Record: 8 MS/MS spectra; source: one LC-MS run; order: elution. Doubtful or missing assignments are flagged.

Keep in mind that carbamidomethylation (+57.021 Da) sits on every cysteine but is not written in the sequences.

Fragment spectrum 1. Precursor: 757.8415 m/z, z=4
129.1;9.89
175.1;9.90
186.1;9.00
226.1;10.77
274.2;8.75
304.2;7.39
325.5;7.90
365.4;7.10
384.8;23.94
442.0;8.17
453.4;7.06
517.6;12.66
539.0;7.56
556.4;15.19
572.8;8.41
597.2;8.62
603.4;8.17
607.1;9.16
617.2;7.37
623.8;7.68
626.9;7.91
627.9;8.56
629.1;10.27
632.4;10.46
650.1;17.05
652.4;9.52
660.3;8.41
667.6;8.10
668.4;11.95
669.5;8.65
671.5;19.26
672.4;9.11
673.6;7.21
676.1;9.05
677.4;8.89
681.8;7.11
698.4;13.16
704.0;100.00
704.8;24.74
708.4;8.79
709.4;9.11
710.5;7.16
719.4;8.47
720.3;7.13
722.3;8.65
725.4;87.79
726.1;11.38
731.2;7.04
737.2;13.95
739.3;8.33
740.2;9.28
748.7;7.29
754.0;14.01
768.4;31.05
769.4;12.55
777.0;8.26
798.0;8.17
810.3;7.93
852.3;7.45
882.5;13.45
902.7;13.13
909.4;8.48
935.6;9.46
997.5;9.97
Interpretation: NNHSNTAADNATNVSS(ph)PQKDNPPNGEVR - 70% or NNHSNTAADNATNVS(ph)SPQKDNPPNGEVR - 30%
Positional isomers that this scan does not fully resolve.
Assigned peaks, taking the likeliest candidate:
129.1;9.89 ?
175.1;9.90 y1
186.1;9.00 ?
226.1;10.77 ?
274.2;8.75 y2
304.2;7.39 ?
325.5;7.90 ?
365.4;7.10 ?
384.8;23.94 y7++
442.0;8.17 y8++
453.4;7.06 b4
517.6;12.66 ?
539.0;7.56 ?
556.4;15.19 ?
572.8;8.41 ?
597.2;8.62 ?
603.4;8.17 ?
607.1;9.16 ?
617.2;7.37 ?
623.8;7.68 ?
626.9;7.91 ?
627.9;8.56 ?
629.1;10.27 ?
632.4;10.46 ?
650.1;17.05 ?
652.4;9.52 ?
660.3;8.41 ?
667.6;8.10 ?
668.4;11.95 b6
669.5;8.65 ?
671.5;19.26 y6
672.4;9.11 y6 iso1
673.6;7.21 ?
676.1;9.05 y12++
677.4;8.89 ?
681.8;7.11 ?
698.4;13.16 ?
704.0;100.00 b14-H2O++
704.8;24.74 ?
708.4;8.79 ?
709.4;9.11 ?
710.5;7.16 ?
719.4;8.47 ?
720.3;7.13 ?
722.3;8.65 b7-NH3
725.4;87.79 ?
726.1;11.38 ?
731.2;7.04 ?
737.2;13.95 ?
739.3;8.33 b7
740.2;9.28 ?
748.7;7.29 ?
754.0;14.01 ?
768.4;31.05 y7
769.4;12.55 y7 iso1
777.0;8.26 ?
798.0;8.17 ?
810.3;7.93 b8
852.3;7.45 ?
882.5;13.45 y8
902.7;13.13 ?
909.4;8.48 y16++
935.6;9.46 ?
997.5;9.97 y9

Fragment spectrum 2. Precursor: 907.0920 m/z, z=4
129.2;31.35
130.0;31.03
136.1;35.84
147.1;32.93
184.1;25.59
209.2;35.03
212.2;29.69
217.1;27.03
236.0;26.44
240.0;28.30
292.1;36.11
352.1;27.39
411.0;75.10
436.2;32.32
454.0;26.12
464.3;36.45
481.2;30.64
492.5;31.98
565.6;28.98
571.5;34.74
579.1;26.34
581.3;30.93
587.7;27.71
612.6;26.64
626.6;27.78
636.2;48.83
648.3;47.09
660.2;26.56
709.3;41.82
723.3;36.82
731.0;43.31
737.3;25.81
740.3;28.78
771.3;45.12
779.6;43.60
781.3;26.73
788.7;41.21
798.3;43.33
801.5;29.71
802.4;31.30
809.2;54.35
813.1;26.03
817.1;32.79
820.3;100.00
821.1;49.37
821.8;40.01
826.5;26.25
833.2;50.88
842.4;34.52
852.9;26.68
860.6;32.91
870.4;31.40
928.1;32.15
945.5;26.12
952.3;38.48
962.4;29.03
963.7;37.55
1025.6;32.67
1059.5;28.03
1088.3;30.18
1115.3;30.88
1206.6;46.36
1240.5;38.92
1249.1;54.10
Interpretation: HVDELDHDEAT(ph)EEHENNDS(ph)DNSLPSGDDSSR - 35% or HVDELDHDEATEEHENNDS(ph)DNS(ph)LPSGDDSSR - 30% or HVDELDHDEAT(ph)EEHENNDSDNS(ph)LPSGDDSSR - 25%
Positional isomers that this scan does not fully resolve.
Assigned peaks, taking the likeliest candidate:
129.2;31.35 ?
130.0;31.03 ?
136.1;35.84 ?
147.1;32.93 ?
184.1;25.59 ?
209.2;35.03 a2
212.2;29.69 ?
217.1;27.03 ?
236.0;26.44 ?
240.0;28.30 ?
292.1;36.11 ?
352.1;27.39 b3
411.0;75.10 ?
436.2;32.32 ?
454.0;26.12 ?
464.3;36.45 y4
481.2;30.64 b4
492.5;31.98 ?
565.6;28.98 ?
571.5;34.74 ?
579.1;26.34 y5
581.3;30.93 b10++
587.7;27.71 ?
612.6;26.64 ?
626.6;27.78 ?
636.2;48.83 y6
648.3;47.09 ?
660.2;26.56 ?
709.3;41.82 b6
723.3;36.82 y7
731.0;43.31 ?
737.3;25.81 b18+++
740.3;28.78 ?
771.3;45.12 ?
779.6;43.60 ?
781.3;26.73 ?
788.7;41.21 ?
798.3;43.33 ?
801.5;29.71 ?
802.4;31.30 ?
809.2;54.35 ?
813.1;26.03 ?
817.1;32.79 ?
820.3;100.00 y8
821.1;49.37 y8 iso1
821.8;40.01 ?
826.5;26.25 ?
833.2;50.88 ?
842.4;34.52 ?
852.9;26.68 ?
860.6;32.91 ?
870.4;31.40 ?
928.1;32.15 ?
945.5;26.12 ?
952.3;38.48 ?
962.4;29.03 ?
963.7;37.55 ?
1025.6;32.67 ?
1059.5;28.03 ?
1088.3;30.18 ?
1115.3;30.88 ?
1206.6;46.36 ?
1240.5;38.92 ?
1249.1;54.10 ?

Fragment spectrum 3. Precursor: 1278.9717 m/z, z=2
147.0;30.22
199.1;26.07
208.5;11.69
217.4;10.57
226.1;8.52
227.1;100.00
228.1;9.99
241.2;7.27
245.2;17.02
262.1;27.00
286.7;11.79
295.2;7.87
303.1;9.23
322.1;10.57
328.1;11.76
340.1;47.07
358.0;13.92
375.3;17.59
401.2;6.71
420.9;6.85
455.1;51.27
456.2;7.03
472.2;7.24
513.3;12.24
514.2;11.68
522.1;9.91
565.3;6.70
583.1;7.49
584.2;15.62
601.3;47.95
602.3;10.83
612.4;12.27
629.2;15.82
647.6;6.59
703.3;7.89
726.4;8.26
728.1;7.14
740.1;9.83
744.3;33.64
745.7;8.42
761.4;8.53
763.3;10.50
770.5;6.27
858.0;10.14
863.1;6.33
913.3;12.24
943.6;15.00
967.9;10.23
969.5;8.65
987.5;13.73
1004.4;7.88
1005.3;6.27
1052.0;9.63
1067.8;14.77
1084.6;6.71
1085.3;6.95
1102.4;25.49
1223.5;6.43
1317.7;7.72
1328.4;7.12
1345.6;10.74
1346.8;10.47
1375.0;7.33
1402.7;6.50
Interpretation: ERNNDDNEDNEGS(ph)EEEPEIDQ - 99%
Formula: C94H142N29O53P
Monoisotopic mass: 2555.9045 Da
Explained intensity: 36%
Cleavages seen: 10 of 20
Assigned peaks:
147.0;30.22 y1
199.1;26.07 ?
208.5;11.69 ?
217.4;10.57 ?
226.1;8.52 ?
227.1;100.00 ?
228.1;9.99 ?
241.2;7.27 ?
245.2;17.02 y2-NH3
262.1;27.00 y2
286.7;11.79 ?
295.2;7.87 ?
303.1;9.23 ?
322.1;10.57 ?
328.1;11.76 ?
340.1;47.07 ?
358.0;13.92 ?
375.3;17.59 y3
401.2;6.71 ?
420.9;6.85 ?
455.1;51.27 ?
456.2;7.03 ?
472.2;7.24 ?
513.3;12.24 ?
514.2;11.68 ?
522.1;9.91 ?
565.3;6.70 ?
583.1;7.49 y5-H2O
584.2;15.62 y5-NH3
601.3;47.95 y5
602.3;10.83 y5 iso1
612.4;12.27 b5-NH3
629.2;15.82 b5
647.6;6.59 ?
703.3;7.89 ?
726.4;8.26 b6-H2O
728.1;7.14 ?
740.1;9.83 ?
744.3;33.64 b6
745.7;8.42 ?
761.4;8.53 ?
763.3;10.50 ?
770.5;6.27 ?
858.0;10.14 ?
863.1;6.33 ?
913.3;12.24 ?
943.6;15.00 ?
967.9;10.23 ?
969.5;8.65 b8-H2O
987.5;13.73 b8
1004.4;7.88 ?
1005.3;6.27 ?
1052.0;9.63 ?
1067.8;14.77 ?
1084.6;6.71 b9-H2O
1085.3;6.95 b9-NH3
1102.4;25.49 b9
1223.5;6.43 ?
1317.7;7.72 a11
1328.4;7.12 b11-NH3
1345.6;10.74 b11
1346.8;10.47 ?
1375.0;7.33 ?
1402.7;6.50 b12

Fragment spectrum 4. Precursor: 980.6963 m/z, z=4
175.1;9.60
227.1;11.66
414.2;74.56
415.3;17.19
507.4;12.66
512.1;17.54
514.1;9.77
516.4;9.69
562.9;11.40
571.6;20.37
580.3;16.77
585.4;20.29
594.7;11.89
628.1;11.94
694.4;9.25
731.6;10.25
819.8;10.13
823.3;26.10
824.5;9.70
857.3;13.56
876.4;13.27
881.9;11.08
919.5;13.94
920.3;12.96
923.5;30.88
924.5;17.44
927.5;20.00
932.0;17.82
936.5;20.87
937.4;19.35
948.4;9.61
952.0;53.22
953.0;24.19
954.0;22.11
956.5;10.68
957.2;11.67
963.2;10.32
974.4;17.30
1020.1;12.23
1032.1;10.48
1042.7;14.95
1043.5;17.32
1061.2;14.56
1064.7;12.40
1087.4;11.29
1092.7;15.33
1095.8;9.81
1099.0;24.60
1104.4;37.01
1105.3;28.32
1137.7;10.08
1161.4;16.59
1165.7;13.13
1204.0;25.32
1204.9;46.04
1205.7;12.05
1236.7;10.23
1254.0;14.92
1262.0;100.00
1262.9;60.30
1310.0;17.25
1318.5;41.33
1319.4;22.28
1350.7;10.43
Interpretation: SRST(ph)PS(ph)SGNNHIDSLSVDRENGVNATQINEELYR - 30% or SRST(ph)PSS(ph)GNNHIDSLSVDRENGVNATQINEELYR - 25% or SRS(ph)TPS(ph)SGNNHIDSLSVDRENGVNATQINEELYR - 15% or SRS(ph)TPSS(ph)GNNHIDSLSVDRENGVNATQINEELYR - 10% or none of these - 20%
Positional isomers that this scan does not fully resolve.
Assigned peaks, taking the likeliest candidate:
175.1;9.60 y1
227.1;11.66 b2-NH3
414.2;74.56 b4-H3PO4
415.3;17.19 b4-H3PO4 iso1
507.4;12.66 ?
512.1;17.54 b4
514.1;9.77 ?
516.4;9.69 ?
562.9;11.40 ?
571.6;20.37 ?
580.3;16.77 y4
585.4;20.29 ?
594.7;11.89 ?
628.1;11.94 ?
694.4;9.25 ?
731.6;10.25 ?
819.8;10.13 ?
823.3;26.10 y6
824.5;9.70 ?
857.3;13.56 b15++ or b23+++
876.4;13.27 ?
881.9;11.08 ?
919.5;13.94 ?
920.3;12.96 b8
923.5;30.88 ?
924.5;17.44 ?
927.5;20.00 ?
932.0;17.82 ?
936.5;20.87 y7
937.4;19.35 ?
948.4;9.61 ?
952.0;53.22 ?
953.0;24.19 ?
954.0;22.11 ?
956.5;10.68 precursor-H3PO4++++
957.2;11.67 ?
963.2;10.32 ?
974.4;17.30 ?
1020.1;12.23 y27+++
1032.1;10.48 ?
1042.7;14.95 ?
1043.5;17.32 ?
1061.2;14.56 ?
1064.7;12.40 y8
1087.4;11.29 ?
1092.7;15.33 ?
1095.8;9.81 ?
1099.0;24.60 ?
1104.4;37.01 y19++
1105.3;28.32 ?
1137.7;10.08 ?
1161.4;16.59 ?
1165.7;13.13 y9
1204.0;25.32 y21++
1204.9;46.04 ?
1205.7;12.05 ?
1236.7;10.23 b23-H3PO4++ or y10
1254.0;14.92 ?
1262.0;100.00 y22++
1262.9;60.30 ?
1310.0;17.25 ?
1318.5;41.33 y23++
1319.4;22.28 ?
1350.7;10.43 y11

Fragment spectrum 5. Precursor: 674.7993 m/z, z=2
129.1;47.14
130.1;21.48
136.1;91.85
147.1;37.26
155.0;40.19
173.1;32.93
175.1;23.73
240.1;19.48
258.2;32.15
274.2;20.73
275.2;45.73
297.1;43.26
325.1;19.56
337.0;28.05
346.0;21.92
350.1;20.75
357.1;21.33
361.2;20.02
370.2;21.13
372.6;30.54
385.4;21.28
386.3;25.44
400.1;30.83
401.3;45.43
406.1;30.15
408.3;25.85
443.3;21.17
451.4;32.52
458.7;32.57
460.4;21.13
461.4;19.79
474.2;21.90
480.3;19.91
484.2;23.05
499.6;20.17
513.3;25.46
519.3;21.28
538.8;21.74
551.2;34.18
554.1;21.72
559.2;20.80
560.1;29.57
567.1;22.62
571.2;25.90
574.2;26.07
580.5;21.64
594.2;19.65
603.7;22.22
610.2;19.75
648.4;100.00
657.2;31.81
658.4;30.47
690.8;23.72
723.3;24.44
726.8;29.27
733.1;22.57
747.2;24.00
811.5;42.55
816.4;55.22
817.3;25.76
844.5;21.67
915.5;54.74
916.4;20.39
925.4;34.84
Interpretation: DGYVS(ph)GSEISVR - 95%
Formula: C53H86N15O24P
Monoisotopic mass: 1347.5708 Da
Explained intensity: 29%
Cleavages seen: 6 of 11
Assigned peaks:
129.1;47.14 ?
130.1;21.48 ?
136.1;91.85 imm Y
147.1;37.26 ?
155.0;40.19 b2-H2O
173.1;32.93 b2
175.1;23.73 y1
240.1;19.48 ?
258.2;32.15 ?
274.2;20.73 y2
275.2;45.73 ?
297.1;43.26 ?
325.1;19.56 ?
337.0;28.05 ?
346.0;21.92 ?
350.1;20.75 ?
357.1;21.33 ?
361.2;20.02 y3
370.2;21.13 ?
372.6;30.54 ?
385.4;21.28 ?
386.3;25.44 ?
400.1;30.83 ?
401.3;45.43 ?
406.1;30.15 ?
408.3;25.85 ?
443.3;21.17 ?
451.4;32.52 ?
458.7;32.57 ?
460.4;21.13 ?
461.4;19.79 ?
474.2;21.90 y4
480.3;19.91 ?
484.2;23.05 ?
499.6;20.17 ?
513.3;25.46 ?
519.3;21.28 ?
538.8;21.74 ?
551.2;34.18 ?
554.1;21.72 ?
559.2;20.80 ?
560.1;29.57 ?
567.1;22.62 ?
571.2;25.90 ?
574.2;26.07 a5
580.5;21.64 ?
594.2;19.65 ?
603.7;22.22 ?
610.2;19.75 ?
648.4;100.00 b7-H3PO4
657.2;31.81 ?
658.4;30.47 ?
690.8;23.72 ?
723.3;24.44 ?
726.8;29.27 ?
733.1;22.57 ?
747.2;24.00 y7
811.5;42.55 ?
816.4;55.22 y8-H3PO4
817.3;25.76 y8-H3PO4 iso1
844.5;21.67 ?
915.5;54.74 y9-H3PO4
916.4;20.39 y9-H3PO4 iso1
925.4;34.84 ?

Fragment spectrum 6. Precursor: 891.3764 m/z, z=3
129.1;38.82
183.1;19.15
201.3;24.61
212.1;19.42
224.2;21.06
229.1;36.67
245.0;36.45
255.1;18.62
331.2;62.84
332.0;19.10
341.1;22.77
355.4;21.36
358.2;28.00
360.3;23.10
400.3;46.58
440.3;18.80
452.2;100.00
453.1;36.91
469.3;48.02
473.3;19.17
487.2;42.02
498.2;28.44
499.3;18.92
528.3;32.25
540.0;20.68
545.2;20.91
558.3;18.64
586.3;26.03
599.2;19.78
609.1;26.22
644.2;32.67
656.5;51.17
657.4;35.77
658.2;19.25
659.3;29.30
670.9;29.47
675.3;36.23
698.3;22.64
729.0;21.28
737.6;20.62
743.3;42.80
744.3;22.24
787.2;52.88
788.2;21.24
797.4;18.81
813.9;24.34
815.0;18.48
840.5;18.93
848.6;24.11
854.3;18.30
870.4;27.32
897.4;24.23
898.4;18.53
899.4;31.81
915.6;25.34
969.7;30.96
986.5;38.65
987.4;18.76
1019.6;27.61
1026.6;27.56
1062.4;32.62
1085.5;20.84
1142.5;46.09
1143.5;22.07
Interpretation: VEEDGNVADEDDEIGVAQMASS(ph)PSK - 99%
Formula: C104H167N28O50PS
Monoisotopic mass: 2671.0844 Da
Explained intensity: 41%
Cleavages seen: 12 of 24
Assigned peaks:
129.1;38.82 y1-H2O
183.1;19.15 ?
201.3;24.61 ?
212.1;19.42 ?
224.2;21.06 ?
229.1;36.67 b2
245.0;36.45 ?
255.1;18.62 ?
331.2;62.84 y3
332.0;19.10 ?
341.1;22.77 ?
355.4;21.36 ?
358.2;28.00 b3
360.3;23.10 ?
400.3;46.58 y4-H3PO4
440.3;18.80 ?
452.2;100.00 ?
453.1;36.91 ?
469.3;48.02 ?
473.3;19.17 b4
487.2;42.02 y5-H3PO4
498.2;28.44 y4
499.3;18.92 ?
528.3;32.25 ?
540.0;20.68 ?
545.2;20.91 ?
558.3;18.64 y6-H3PO4
586.3;26.03 ?
599.2;19.78 ?
609.1;26.22 ?
644.2;32.67 b6
656.5;51.17 y6
657.4;35.77 ?
658.2;19.25 ?
659.3;29.30 ?
670.9;29.47 ?
675.3;36.23 ?
698.3;22.64 ?
729.0;21.28 ?
737.6;20.62 ?
743.3;42.80 b7
744.3;22.24 b7 iso1
787.2;52.88 y7
788.2;21.24 y7 iso1
797.4;18.81 b8-NH3
813.9;24.34 ?
815.0;18.48 ?
840.5;18.93 ?
848.6;24.11 ?
854.3;18.30 ?
870.4;27.32 b17-H2O++
897.4;24.23 y8-H2O
898.4;18.53 ?
899.4;31.81 ?
915.6;25.34 ?
969.7;30.96 ?
986.5;38.65 y9
987.4;18.76 y9 iso1
1019.6;27.61 ?
1026.6;27.56 ?
1062.4;32.62 ?
1085.5;20.84 y10
1142.5;46.09 y11
1143.5;22.07 y11 iso1

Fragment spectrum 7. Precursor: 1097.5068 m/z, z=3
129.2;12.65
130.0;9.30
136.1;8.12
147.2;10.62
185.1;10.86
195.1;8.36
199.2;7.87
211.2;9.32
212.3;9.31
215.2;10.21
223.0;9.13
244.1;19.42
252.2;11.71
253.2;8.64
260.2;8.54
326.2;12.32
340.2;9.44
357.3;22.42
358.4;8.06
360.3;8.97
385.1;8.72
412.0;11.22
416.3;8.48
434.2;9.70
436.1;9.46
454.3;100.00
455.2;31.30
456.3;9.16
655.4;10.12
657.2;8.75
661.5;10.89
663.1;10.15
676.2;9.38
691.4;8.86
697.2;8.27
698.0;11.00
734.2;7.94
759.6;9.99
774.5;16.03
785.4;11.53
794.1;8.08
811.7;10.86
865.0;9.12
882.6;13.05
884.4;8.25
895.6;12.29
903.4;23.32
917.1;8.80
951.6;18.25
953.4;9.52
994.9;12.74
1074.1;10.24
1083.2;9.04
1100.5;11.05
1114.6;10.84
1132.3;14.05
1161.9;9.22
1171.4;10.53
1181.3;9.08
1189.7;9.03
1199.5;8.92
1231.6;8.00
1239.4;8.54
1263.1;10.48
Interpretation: LRDLYLEQTES(ph)DSDFDEGSQANGSVPPLK - 30% or LRDLYLEQTESDSDFDEGS(ph)QANGSVPPLK - 30% or LRDLYLEQTESDS(ph)DFDEGSQANGSVPPLK - 25% or LRDLYLEQT(ph)ESDSDFDEGSQANGSVPPLK - 5%
Positional isomers that this scan does not fully resolve.
Assigned peaks, taking the likeliest candidate:
129.2;12.65 y1-H2O
130.0;9.30 ?
136.1;8.12 imm Y
147.2;10.62 y1
185.1;10.86 ?
195.1;8.36 ?
199.2;7.87 ?
211.2;9.32 ?
212.3;9.31 ?
215.2;10.21 ?
223.0;9.13 ?
244.1;19.42 ?
252.2;11.71 b2-H2O
253.2;8.64 ?
260.2;8.54 y2
326.2;12.32 ?
340.2;9.44 ?
357.3;22.42 y3
358.4;8.06 ?
360.3;8.97 ?
385.1;8.72 b3
412.0;11.22 ?
416.3;8.48 ?
434.2;9.70 ?
436.1;9.46 ?
454.3;100.00 y4
455.2;31.30 y4 iso1
456.3;9.16 ?
655.4;10.12 ?
657.2;8.75 ?
661.5;10.89 b5
663.1;10.15 ?
676.2;9.38 ?
691.4;8.86 ?
697.2;8.27 ?
698.0;11.00 ?
734.2;7.94 ?
759.6;9.99 ?
774.5;16.03 b6
785.4;11.53 ?
794.1;8.08 ?
811.7;10.86 y8
865.0;9.12 ?
882.6;13.05 y9
884.4;8.25 ?
895.6;12.29 ?
903.4;23.32 b7
917.1;8.80 ?
951.6;18.25 ?
953.4;9.52 ?
994.9;12.74 ?
1074.1;10.24 ?
1083.2;9.04 ?
1100.5;11.05 ?
1114.6;10.84 b9-H2O
1132.3;14.05 ?
1161.9;9.22 ?
1171.4;10.53 ?
1181.3;9.08 ?
1189.7;9.03 ?
1199.5;8.92 ?
1231.6;8.00 b21-H2O++
1239.4;8.54 ?
1263.1;10.48 ?

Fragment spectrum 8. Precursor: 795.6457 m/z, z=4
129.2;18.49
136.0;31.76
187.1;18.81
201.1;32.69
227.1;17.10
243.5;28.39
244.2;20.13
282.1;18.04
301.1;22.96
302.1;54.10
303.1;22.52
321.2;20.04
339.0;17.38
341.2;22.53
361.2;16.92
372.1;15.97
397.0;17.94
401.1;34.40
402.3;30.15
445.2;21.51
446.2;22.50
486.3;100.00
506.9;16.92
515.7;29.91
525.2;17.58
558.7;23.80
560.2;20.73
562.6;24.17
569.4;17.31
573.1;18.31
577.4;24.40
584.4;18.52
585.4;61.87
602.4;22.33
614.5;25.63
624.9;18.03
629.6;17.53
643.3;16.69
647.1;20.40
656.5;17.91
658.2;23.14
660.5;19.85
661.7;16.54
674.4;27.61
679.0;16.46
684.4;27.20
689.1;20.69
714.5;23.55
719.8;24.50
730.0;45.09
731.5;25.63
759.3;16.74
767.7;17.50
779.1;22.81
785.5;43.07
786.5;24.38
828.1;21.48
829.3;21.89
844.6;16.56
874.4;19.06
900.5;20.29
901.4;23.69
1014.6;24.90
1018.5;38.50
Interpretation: TATISAES(ph)PPPLQYNAPPSYNDTVVPLTR - 35% or TATIS(ph)AESPPPLQYNAPPSYNDTVVPLTR - 15% or T(ph)ATISAESPPPLQYNAPPSYNDTVVPLTR - 15% or TAT(ph)ISAESPPPLQYNAPPSYNDTVVPLTR - 15% or none of these - 20%
Positional isomers that this scan does not fully resolve.
Assigned peaks, taking the likeliest candidate:
129.2;18.49 ?
136.0;31.76 imm Y
187.1;18.81 ?
201.1;32.69 ?
227.1;17.10 ?
243.5;28.39 ?
244.2;20.13 ?
282.1;18.04 ?
301.1;22.96 ?
302.1;54.10 ?
303.1;22.52 ?
321.2;20.04 ?
339.0;17.38 ?
341.2;22.53 ?
361.2;16.92 ?
372.1;15.97 ?
397.0;17.94 ?
401.1;34.40 ?
402.3;30.15 ?
445.2;21.51 ?
446.2;22.50 ?
486.3;100.00 y4
506.9;16.92 ?
515.7;29.91 ?
525.2;17.58 ?
558.7;23.80 ?
560.2;20.73 ?
562.6;24.17 ?
569.4;17.31 ?
573.1;18.31 ?
577.4;24.40 ?
584.4;18.52 ?
585.4;61.87 y5
602.4;22.33 ?
614.5;25.63 ?
624.9;18.03 ?
629.6;17.53 ?
643.3;16.69 ?
647.1;20.40 ?
656.5;17.91 ?
658.2;23.14 ?
660.5;19.85 ?
661.7;16.54 ?
674.4;27.61 b7
679.0;16.46 ?
684.4;27.20 y6
689.1;20.69 ?
714.5;23.55 ?
719.8;24.50 b14-H3PO4++
730.0;45.09 y13++
731.5;25.63 ?
759.3;16.74 ?
767.7;17.50 ?
779.1;22.81 ?
785.5;43.07 y7
786.5;24.38 y7 iso1
828.1;21.48 ?
829.3;21.89 ?
844.6;16.56 ?
874.4;19.06 ?
900.5;20.29 y8
901.4;23.69 ?
1014.6;24.90 y9
1018.5;38.50 ?

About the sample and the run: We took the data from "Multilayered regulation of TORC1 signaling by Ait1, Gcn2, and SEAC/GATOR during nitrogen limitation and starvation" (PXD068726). The sample analysed here came from Saccharomyces cerevisiae. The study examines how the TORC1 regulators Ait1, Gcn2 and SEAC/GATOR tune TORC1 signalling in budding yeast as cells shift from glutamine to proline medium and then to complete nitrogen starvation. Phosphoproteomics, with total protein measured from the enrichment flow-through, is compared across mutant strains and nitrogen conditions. The peptides come from proteins digested with trypsin. Tandem mass spectra were obtained on Orbitrap Fusion Lumos. Fragments were measured at unit resolution, so match them within 0.5 m/z.